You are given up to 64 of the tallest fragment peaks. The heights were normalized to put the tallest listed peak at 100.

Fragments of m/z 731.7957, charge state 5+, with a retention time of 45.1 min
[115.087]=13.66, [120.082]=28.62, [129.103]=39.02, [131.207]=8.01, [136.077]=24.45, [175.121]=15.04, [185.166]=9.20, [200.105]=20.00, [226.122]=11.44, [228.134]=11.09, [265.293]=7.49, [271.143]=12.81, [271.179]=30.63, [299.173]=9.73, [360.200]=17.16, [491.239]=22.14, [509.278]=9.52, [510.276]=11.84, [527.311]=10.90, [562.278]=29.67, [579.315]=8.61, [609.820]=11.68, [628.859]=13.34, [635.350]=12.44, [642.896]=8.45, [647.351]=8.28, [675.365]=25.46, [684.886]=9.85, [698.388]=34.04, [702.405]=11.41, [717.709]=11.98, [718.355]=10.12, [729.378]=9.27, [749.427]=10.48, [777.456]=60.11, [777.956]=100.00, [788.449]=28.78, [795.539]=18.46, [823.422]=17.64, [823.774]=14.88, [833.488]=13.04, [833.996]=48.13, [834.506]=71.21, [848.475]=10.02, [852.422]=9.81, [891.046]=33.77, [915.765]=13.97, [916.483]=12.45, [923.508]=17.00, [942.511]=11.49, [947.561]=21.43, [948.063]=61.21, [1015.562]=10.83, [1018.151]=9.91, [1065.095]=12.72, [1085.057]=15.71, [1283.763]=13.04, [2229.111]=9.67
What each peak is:
* 175.121 = y1 +R
* 360.200 = y4 +GAG
* 491.239 = y5 +M
* 562.278 = y6 +A
* 675.365 = y7 +L
* 788.449 = y8 +I
* 698.388 = b7
* 923.508 = b9 +PQ
* 647.351 = b20^3+
* 1085.057 = b23^2+ +GGD
* 823.422 = b26^3+ +VVT
* 200.105 = int(GAA)
* 120.082 = immonium F
Candidate peptides:
1) KGNIVADPQTGATSKPGVFAGGDVVTGAATVILAMGAGR [fairly high, 90%]
Modified residues: none; Molecular formula: C158H264N46O51S; Calculated monoisotopic mass: 3653.9199 Da; Explained intensity: 24%; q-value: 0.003; Order taken from the database: K1-D7, P8-Q9, T10-A20, G21-D23, V24-T26, G27-V31, G36-G38

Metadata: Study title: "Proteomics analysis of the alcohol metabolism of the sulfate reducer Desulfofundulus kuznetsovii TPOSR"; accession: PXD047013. Taxon: Desulfofundulus sp. TPOSR. The sample: strain: TPOSR (DSM 110707); genome: GCF_011393055.1; material: cells; treatment: lactate (20 mM) as electron donor; time: mid-exponential phase. Digestion of the proteins employed trypsin. Instrument: Orbitrap Exploris 480 (fragmentation by HCD).